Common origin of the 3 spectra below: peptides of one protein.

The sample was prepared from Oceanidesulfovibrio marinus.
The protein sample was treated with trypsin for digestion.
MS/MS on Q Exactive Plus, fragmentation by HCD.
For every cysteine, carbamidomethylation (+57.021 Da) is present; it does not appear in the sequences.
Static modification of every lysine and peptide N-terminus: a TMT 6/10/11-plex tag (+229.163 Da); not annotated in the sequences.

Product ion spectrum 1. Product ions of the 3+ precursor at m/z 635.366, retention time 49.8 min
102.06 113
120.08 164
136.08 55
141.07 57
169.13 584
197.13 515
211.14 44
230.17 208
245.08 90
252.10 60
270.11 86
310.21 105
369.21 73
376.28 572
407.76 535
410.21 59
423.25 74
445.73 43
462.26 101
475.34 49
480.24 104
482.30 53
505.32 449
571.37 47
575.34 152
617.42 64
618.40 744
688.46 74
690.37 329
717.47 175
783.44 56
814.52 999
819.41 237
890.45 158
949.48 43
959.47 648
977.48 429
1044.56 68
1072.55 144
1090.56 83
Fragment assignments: y1 376.28 | y2 505.32 | y3 618.40 | y4 717.47 | y5 814.52 | y5²⁺ 407.76 | b2 462.26 | b3 575.34 | b4 690.37 | b5 819.41 | b6 890.45 | b7 977.48 | b8 1090.56 | b7-H2O 959.47 | b8-H2O 1072.55 | a7 949.48 | internal PV-CO 169.13 | internal PV 197.13 | internal IP 211.14 | internal DE 245.08 | internal IPV 310.21 | internal ASIP 369.21 | imm. E 102.06 | whole tag 230.17
Match: TMLDEASIPVLEK (prob. 0.99)

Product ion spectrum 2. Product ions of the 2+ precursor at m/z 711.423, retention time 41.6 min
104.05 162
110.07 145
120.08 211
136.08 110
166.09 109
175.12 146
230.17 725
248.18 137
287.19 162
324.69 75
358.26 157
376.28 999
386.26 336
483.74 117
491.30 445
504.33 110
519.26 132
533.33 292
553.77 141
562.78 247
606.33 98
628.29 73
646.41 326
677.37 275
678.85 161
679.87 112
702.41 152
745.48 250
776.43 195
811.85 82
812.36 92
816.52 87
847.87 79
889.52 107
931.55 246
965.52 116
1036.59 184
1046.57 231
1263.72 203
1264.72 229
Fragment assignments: y1 376.28 | y2 491.30 | y3 606.33 | y4 677.37 | y5 776.43 | y6 889.52 | y7 1036.59 | b1 287.19 | b2 386.26 | b3 533.33 | b4 646.41 | b5 745.48 | b6 816.52 | b7 931.55 | b8 1046.57 | a2 358.26 | precursor-H2O²⁺ 702.41 | imm. F 120.08 | whole tag 230.17
Match: GVFLVADDK (prob. 0.99)

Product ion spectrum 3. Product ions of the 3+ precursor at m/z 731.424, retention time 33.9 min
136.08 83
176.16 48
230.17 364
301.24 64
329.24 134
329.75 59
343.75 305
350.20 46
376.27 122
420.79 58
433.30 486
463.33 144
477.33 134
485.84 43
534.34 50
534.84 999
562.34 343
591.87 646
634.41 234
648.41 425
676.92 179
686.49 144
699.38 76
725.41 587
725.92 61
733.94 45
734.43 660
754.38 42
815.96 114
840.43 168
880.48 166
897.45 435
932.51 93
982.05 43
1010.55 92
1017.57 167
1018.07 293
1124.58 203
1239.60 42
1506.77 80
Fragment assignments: y1 376.27 | y2 433.30 | y3 562.34 | y4 725.41 | y5 840.43 | y6 897.45 | y8 1124.58 | y9 1239.60 | y12 1506.77 | y13²⁺ 932.51 | b1 329.24 | b2 686.49 | b2²⁺ 343.75 | b4²⁺ 420.79 | b5²⁺ 477.33 | b6²⁺ 534.84 | b7²⁺ 591.87 | b8²⁺ 648.41 | b9²⁺ 676.92 | b10²⁺ 734.43 | b11²⁺ 815.96 | b12²⁺ 880.48 | b10-NH3²⁺ 725.92 | a1 301.24 | imm. Y 136.08 | whole tag 230.17
Match: VKPGIDNLGDYEGK (prob. 0.99)

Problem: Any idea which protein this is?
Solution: NAD(P)/FAD-dependent oxidoreductase (DQK91_07095, A0A6P1ZLX6).

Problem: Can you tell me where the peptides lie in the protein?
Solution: VKPGIDNLGDYEGK (113-126), TMLDEASIPVLEK (184-196), GVFLVADDK (245-253).

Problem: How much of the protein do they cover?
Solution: 36 of 302 residues (12%).